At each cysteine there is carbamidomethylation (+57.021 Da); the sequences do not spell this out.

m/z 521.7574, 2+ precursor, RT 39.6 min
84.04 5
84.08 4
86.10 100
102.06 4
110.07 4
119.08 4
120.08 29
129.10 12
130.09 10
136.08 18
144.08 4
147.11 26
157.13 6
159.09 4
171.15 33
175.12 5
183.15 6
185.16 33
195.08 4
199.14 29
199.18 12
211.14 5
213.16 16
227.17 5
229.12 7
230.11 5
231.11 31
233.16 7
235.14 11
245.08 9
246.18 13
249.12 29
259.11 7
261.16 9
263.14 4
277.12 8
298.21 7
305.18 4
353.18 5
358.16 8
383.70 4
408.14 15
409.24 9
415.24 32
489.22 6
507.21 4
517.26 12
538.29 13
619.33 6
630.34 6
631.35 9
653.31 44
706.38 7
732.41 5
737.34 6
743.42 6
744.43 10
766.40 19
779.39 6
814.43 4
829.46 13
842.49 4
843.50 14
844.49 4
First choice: EFIDEYVK [99%]
Precursor mass error: -1.6 ppm; Share of listed intensity explained: 54%; Bonds covered: 6 of 7; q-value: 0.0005; From protein: alpha-glucosidase (PSYICH_LOCUS2102, A0A9P0CI95); Location: 281-288; Protein's organism: Psylliodes chrysocephalus; Order not shown by the fragments: E1-F2
Explained peaks: 86.10 -> immonium L/I, 653.31 -> y5, 249.12 -> a2, 120.08 -> immonium F, 147.11 -> y1, 766.40 -> y6, 136.08 -> immonium Y, 408.14 -> internal DEY, 538.29 -> y4, 246.18 -> y2, 129.10 -> y1-18, 235.14 -> internal YV-28, 130.09 -> y1-17, 409.24 -> y3, 261.16 -> internal FI, 245.08 -> internal DE, 277.12 -> b2, 358.16 -> internal IDE, 233.16 -> internal FI-28, 229.12 -> internal ID, 259.11 -> b2-18, 84.04 -> immonium E-18, 84.08 -> immonium K-17, 102.06 -> a1, 263.14 -> internal YV, 383.70 -> y6^2, 507.21 -> internal DEYV
Probably mixed in: VVVLLPDGTK [z=2] - 199.14 -> b2, 298.21 -> b3, 305.18 -> y3, 517.26 -> y5, 630.34 -> y6, 743.42 -> y7, 842.49 -> y8

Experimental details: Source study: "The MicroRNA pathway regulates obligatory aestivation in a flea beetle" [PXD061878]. This sample is of Psylliodes chrysocephalus origin. Enzyme: trypsin. Data were collected with HCD fragmentation on Q Exactive.